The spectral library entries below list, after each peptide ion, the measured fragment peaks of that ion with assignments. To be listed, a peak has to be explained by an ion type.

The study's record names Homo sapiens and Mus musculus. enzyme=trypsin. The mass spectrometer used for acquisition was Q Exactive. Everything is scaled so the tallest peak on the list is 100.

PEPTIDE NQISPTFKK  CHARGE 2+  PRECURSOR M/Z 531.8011
m_z 84.045 height 10 ann imm Q-NH3
m_z 84.081 height 32 ann imm K-NH3
m_z 86.097 height 40 ann imm L/I
m_z 87.055 height 26 ann a_1
m_z 101.071 height 9 ann imm Q
m_z 120.080 height 7 ann imm F
m_z 129.102 height 69 ann y_1-H2O
m_z 130.086 height 12 ann y_1-NH3
m_z 147.112 height 24 ann y_1
m_z 226.081 height 40 ann b_2-NH3
m_z 243.108 height 100 ann b_2
m_z 275.206 height 13 ann y_2
m_z 276.170 height 9 ann int(FK)
m_z 356.192 height 20 ann b_3
m_z 422.276 height 7 ann y_3
m_z 465.773 height 9 ann y_8-H2O 2+
m_z 466.269 height 13 ann y_8-NH3 2+
m_z 474.269 height 13 ann int(PTFK)
m_z 523.284 height 10 ann p-NH3 2+
m_z 620.376 height 30 ann y_5
m_z 707.407 height 65 ann y_6
m_z 820.491 height 60 ann y_7
Estimated probability: 0.99

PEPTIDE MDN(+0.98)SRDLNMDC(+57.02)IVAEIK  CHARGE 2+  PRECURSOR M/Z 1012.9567
m_z 147.112 height 26 ann y_1
m_z 201.086 height 7 ann int(AE)
m_z 260.196 height 37 ann y_2
m_z 300.155 height 7 ann int(VAE)
m_z 371.228 height 13 ann y_3-H2O
m_z 389.239 height 10 ann y_3
m_z 460.275 height 28 ann y_4
m_z 559.344 height 12 ann y_5
m_z 677.245 height 18 ann b_11 2+
m_z 720.267 height 7 ann b_6
m_z 733.788 height 14 ann b_12 2+
m_z 783.321 height 10 ann b_13 2+
m_z 818.837 height 6 ann b_14 2+
m_z 832.409 height 100 ann y_14 2+
m_z 881.417 height 6 ann y_15-NH3 2+
m_z 889.922 height 49 ann y_15 2+
m_z 1003.949 height 9 ann p-H2O 2+
m_z 1193.449 height 18 ann b_10
m_z 1353.483 height 13 ann b_11
m_z 1438.574 height 6 ann a_12
m_z 1466.565 height 17 ann b_12
m_z 1565.637 height 17 ann b_13
m_z 1636.667 height 12 ann b_14
m_z 1765.717 height 28 ann b_15
m_z 1878.805 height 7 ann b_16
Estimated probability: 0.98

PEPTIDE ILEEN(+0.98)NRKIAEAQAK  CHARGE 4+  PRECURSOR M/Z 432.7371
m_z 129.102 height 100 ann y_1-H2O
m_z 130.086 height 24 ann y_1-NH3
m_z 147.112 height 35 ann y_1
m_z 199.180 height 43 ann a_2
m_z 218.149 height 14 ann y_2
m_z 227.174 height 11 ann b_2
m_z 376.885 height 17 ann y_10 3+
m_z 417.242 height 13 ann y_4
m_z 538.952 height 15 ann y_14 3+
m_z 539.286 height 18 ann y_14 3+ isotope
m_z 564.826 height 54 ann y_10 2+
m_z 617.324 height 23 ann y_6
m_z 622.338 height 36 ann y_11 2+
m_z 677.853 height 10 ann y_12-H2O 2+
m_z 686.859 height 55 ann y_12 2+
m_z 751.379 height 31 ann y_13 2+
Estimated probability: 0.90
Other candidates: ILEENN(+0.98)RKIAEAQAK - 0.05

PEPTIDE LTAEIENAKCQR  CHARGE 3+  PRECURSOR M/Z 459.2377
m_z 102.055 height 38 ann imm E
m_z 175.119 height 52 ann y_1
m_z 187.144 height 100 ann a_2
m_z 197.128 height 44 ann b_2-H2O
m_z 215.138 height 77 ann b_2
m_z 302.133 height 37 ann int(TAE)
m_z 406.185 height 42 ann y_3
m_z 424.705 height 32 ann y_7 2+
m_z 481.246 height 77 ann y_8 2+
m_z 534.281 height 34 ann y_4
m_z 536.763 height 36 ann y_9-H2O 2+
m_z 545.768 height 42 ann y_9 2+
m_z 581.286 height 83 ann y_10 2+
m_z 605.317 height 35 ann y_5
m_z 631.811 height 44 ann y_11 2+
m_z 719.359 height 71 ann y_6
m_z 848.401 height 93 ann y_7
m_z 961.486 height 45 ann y_8
Estimated probability: 0.99